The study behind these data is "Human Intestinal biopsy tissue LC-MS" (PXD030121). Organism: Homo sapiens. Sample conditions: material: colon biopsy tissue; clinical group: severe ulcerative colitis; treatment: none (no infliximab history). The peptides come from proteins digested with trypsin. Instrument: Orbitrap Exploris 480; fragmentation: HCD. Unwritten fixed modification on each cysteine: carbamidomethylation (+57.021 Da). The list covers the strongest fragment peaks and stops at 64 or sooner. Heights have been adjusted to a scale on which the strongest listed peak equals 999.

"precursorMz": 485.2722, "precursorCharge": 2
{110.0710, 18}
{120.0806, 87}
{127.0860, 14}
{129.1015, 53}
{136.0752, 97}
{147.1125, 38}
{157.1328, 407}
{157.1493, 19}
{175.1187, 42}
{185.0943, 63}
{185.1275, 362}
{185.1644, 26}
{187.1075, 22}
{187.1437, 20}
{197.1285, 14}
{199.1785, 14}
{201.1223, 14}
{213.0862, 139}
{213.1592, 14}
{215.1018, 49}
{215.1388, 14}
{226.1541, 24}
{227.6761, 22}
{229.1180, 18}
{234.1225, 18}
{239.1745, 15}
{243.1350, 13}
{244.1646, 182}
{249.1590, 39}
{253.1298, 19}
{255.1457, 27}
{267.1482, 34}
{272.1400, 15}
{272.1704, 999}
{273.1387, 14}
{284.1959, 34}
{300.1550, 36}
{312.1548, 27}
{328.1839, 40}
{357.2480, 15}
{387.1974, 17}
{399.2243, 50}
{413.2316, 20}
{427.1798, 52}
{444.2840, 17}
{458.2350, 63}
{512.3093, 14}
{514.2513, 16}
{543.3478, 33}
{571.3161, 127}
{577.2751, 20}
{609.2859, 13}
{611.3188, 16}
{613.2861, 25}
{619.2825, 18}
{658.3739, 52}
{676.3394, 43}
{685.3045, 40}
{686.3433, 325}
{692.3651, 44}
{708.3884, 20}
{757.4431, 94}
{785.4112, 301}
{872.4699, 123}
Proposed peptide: ALVDLADPR
Confidence in the match: high, 99%
Modified residues: none
Chemical formula: C42H72N12O14
Theoretical neutral mass: 968.5291 Da
Explained intensity: 67%
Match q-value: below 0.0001
Species: Homo sapiens
Precursor neutral mass: 968.530 Da
Fragment ions:
{110.0710, 18} [?]
{120.0806, 87} [?]
{127.0860, 14} [?]
{129.1015, 53} [?]
{136.0752, 97} [?]
{147.1125, 38} [?]
{157.1328, 407} [a2]
{157.1493, 19} [?]
{175.1187, 42} [y1]
{185.0943, 63} [?]
{185.1275, 362} [b2]
{185.1644, 26} [LV-CO internal]
{187.1075, 22} [VD-CO internal]
{187.1437, 20} [?]
{197.1285, 14} [?]
{199.1785, 14} [?]
{201.1223, 14} [DL-CO internal]
{213.0862, 139} [DP internal]
{213.1592, 14} [LV internal]
{215.1018, 49} [VD internal]
{215.1388, 14} [?]
{226.1541, 24} [?]
{227.6761, 22} [?]
{229.1180, 18} [DL internal]
{234.1225, 18} [?]
{239.1745, 15} [?]
{243.1350, 13} [?]
{244.1646, 182} [?]
{249.1590, 39} [?]
{253.1298, 19} [?]
{255.1457, 27} [y2-NH3]
{267.1482, 34} [?]
{272.1400, 15} [?]
{272.1704, 999} [y2]
{273.1387, 14} [?]
{284.1959, 34} [b3]
{300.1550, 36} [DLA internal]
{312.1548, 27} [?]
{328.1839, 40} [LVD internal]
{357.2480, 15} [?]
{387.1974, 17} [y3]
{399.2243, 50} [b4]
{413.2316, 20} [?]
{427.1798, 52} [?]
{444.2840, 17} [?]
{458.2350, 63} [y4]
{512.3093, 14} [b5]
{514.2513, 16} [?]
{543.3478, 33} [?]
{571.3161, 127} [y5]
{577.2751, 20} [?]
{609.2859, 13} [?]
{611.3188, 16} [?]
{613.2861, 25} [?]
{619.2825, 18} [?]
{658.3739, 52} [?]
{676.3394, 43} [?]
{685.3045, 40} [?]
{686.3433, 325} [y6]
{692.3651, 44} [?]
{708.3884, 20} [?]
{757.4431, 94} [?]
{785.4112, 301} [y7]
{872.4699, 123} [?]